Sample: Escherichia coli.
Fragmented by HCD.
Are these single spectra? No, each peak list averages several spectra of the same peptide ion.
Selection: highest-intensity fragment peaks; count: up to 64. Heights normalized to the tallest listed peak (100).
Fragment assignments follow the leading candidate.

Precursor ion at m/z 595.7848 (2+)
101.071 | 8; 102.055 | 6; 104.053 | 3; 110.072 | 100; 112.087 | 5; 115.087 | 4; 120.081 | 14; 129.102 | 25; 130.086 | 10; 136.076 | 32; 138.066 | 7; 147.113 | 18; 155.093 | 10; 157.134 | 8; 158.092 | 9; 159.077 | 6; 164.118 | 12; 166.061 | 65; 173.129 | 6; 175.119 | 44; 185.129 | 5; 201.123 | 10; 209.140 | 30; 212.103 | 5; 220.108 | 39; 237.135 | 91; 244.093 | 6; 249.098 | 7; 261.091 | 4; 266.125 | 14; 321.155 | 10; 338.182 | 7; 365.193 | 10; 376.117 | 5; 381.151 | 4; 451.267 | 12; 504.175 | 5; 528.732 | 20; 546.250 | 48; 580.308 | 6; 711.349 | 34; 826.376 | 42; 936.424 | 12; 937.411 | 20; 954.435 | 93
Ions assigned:
* 101.071 = immonium Q
* 102.055 = immonium E
* 104.053 = immonium M
* 110.072 = immonium H
* 112.087 = immonium R-NH3
* 136.076 = immonium Y
* 158.092 = y1-NH3
* 175.119 = y1
* 209.140 = a2
* 237.135 = b2
* 244.093 = int(QD)
* 261.091 = int(ME)
* 266.125 = int(HQ)
* 321.155 = y2-NH3
* 338.182 = y2
* 365.193 = b3
* 376.117 = int(DME)
* 381.151 = int(HQD)
* 451.267 = y3
* 504.175 = int(QDME)
* 546.250 = y8^2
* 580.308 = y4
* 711.349 = y5
* 826.376 = y6
* 936.424 = y7-H2O
* 937.411 = y7-NH3
* 954.435 = y7
Peptide call: VHQDMELYR
Estimated confidence: almost certain
Could also be: n/a
Molecular formula: C51H79N15O16S; Calculated mass: 1189.5550 Da; Matched intensity: 71%; Bonds covered: 8 of 8; From protein: Quercetin 2,3-dioxygenase (yhhW, P46852); Position in protein: 156-164; Order taken from the database: none